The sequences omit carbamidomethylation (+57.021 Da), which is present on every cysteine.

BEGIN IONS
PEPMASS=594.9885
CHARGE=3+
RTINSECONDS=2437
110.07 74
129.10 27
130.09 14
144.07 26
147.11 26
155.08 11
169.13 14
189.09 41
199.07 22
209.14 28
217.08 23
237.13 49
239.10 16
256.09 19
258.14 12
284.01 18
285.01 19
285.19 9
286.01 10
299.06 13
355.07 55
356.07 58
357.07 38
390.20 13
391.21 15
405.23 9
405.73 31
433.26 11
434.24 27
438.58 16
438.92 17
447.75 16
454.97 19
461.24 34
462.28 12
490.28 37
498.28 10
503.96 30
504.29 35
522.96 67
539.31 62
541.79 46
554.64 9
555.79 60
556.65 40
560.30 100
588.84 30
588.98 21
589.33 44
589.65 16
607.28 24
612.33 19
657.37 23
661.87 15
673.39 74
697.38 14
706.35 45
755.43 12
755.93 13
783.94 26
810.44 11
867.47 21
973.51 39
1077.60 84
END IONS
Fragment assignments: 110.07 = imm. H, 129.10 = y1-H2O, 130.09 = y1-NH3, 147.11 = y1, 155.08 = int(GP), 189.09 = a2, 199.07 = b2-H2O, 209.14 = int(VH-CO), 217.08 = b2, 237.13 = int(VH), 256.09 = b3-H2O, 258.14 = y2-H2O, 390.20 = y3, 391.21 = int(GPVH), 405.73 = y7^2, 433.26 = int(PVHV), 434.24 = y8^2, 461.24 = y4, 503.96 = y14^3, 504.29 = y14^3 iso1, 522.96 = y15^3, 539.31 = y10^2, 555.79 = b11^2, 556.65 = y16^3, 560.30 = y5, 588.84 = y11^2, 588.98 = p-H2O^3, 607.28 = b6, 612.33 = b12^2, 657.37 = y12^2, 661.87 = b13^2, 673.39 = y6, 697.38 = b14^2, 706.35 = b7, 755.43 = y14^2, 755.93 = y14^2 iso1, 783.94 = y15^2, 867.47 = y8, 973.51 = b10, 1077.60 = y10
Best match: DTGPVHVPLGHIVANEK - very strong
PTMs: none; Calculated monoisotopic mass: 1781.9424 Da; Mass error: +0.7 ppm; Intensity explained: 71%; Source protein: Fanconi anemia core complex-associated protein 24 (FAAP24, Q9BTP7); Location: 8-24; Protein's organism: Homo sapiens; Precursor neutral mass: 1781.944 Da; Stretches of unproven order: P4-V5, P8-L9, N15-E16

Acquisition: Sampled organism(s): Homo sapiens. The data were collected using HCD fragmentation.